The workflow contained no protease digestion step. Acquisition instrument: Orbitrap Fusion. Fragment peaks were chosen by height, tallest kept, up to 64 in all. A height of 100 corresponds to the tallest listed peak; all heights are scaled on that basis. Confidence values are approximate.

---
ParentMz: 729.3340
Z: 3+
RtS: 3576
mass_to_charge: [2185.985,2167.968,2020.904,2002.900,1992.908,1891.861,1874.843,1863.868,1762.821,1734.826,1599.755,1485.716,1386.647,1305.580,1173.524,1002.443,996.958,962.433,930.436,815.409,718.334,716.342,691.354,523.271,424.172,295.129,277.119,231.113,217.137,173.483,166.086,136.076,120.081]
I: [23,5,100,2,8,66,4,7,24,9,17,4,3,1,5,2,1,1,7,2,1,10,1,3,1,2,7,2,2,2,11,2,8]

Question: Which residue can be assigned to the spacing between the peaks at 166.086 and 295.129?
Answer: The interval measures 129.043 and matches glutamate (E), residue mass 129.043.

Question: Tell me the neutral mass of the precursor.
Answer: 2184.980 Da, which is the difference m/z − 1.00728 multiplied by 3.

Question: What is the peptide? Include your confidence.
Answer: MIREADVDQDGRVNYEEF
Posterior probability: 99%

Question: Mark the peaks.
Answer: 2020.904 (b17), 1891.861 (b16), 1762.821 (b15), 2185.985 (prec), 1599.755 (b14), 166.086 (y1), 716.342 (b6), 1734.826 (a15), 1992.908 (a17), 120.081 (imm F), 1863.868 (a16), 930.436 (b8), 277.119 (y2-H2O), 1173.524 (b10), 1874.843 (b16-NH3), 1485.716 (b13), 1386.647 (b12), 217.137 (a2), 2002.900 (b17-H2O), 136.076 (imm Y), 815.409 (b7), 295.129 (y2), 1002.443 (b17-NH3^2+), 424.172 (y3), 962.433 (y16-H2O^2+)

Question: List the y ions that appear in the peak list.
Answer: y1, y2 and y3.

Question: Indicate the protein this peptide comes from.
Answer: Calmodulin-like protein 5 (CALML5, Q9NZT1), residues 122 to 139.